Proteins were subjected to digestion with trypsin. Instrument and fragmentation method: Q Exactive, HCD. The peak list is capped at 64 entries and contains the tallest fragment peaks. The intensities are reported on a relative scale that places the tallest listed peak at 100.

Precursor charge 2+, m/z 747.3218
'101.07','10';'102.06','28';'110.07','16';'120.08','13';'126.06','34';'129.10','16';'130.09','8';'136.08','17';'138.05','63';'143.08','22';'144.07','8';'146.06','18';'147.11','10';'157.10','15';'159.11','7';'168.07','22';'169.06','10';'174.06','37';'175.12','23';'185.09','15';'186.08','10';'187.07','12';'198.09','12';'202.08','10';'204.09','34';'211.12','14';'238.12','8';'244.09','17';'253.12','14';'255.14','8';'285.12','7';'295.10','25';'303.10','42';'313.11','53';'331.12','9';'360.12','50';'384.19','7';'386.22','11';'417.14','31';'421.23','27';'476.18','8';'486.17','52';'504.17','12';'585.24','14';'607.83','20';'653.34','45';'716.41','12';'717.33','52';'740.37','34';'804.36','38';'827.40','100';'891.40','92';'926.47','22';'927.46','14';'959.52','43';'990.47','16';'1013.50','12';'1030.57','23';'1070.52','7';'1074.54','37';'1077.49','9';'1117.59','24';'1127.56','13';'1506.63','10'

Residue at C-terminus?
Arginine [R].

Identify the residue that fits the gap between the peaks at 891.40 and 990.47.
Between the peaks lies a gap of 99.07, matching valine (V), for which the residue mass is 99.07.

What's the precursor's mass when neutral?
1492.629 Da, where the mass equals 2 times (m/z − 1.00728).

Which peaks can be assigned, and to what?
y1 (175.12), y4 (386.22), y7 (717.33), y8 (804.36), y9 (891.40), y10 (990.47), b1 (174.06), b2 (303.10), b3 (360.12), b4 (417.14), b5 (504.17), y2-NH3 (255.14), y7-CH4SO (653.34), y8-CH4SO (740.37), y9-CH4SO (827.40), y10-CH4SO (926.47), y11-CH4SO (1013.50), y12-CH4SO (1070.52), b5-H2O (486.17), b6-H2O (585.24), a1 (146.06), a5 (476.18), internal GGS (202.08), internal EGG (244.09), internal EGGS (331.12), E immonium (102.06)

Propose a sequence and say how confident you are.
[+42.0106]-MEGGSVSSPSM[+15.9949]GGPR [99%]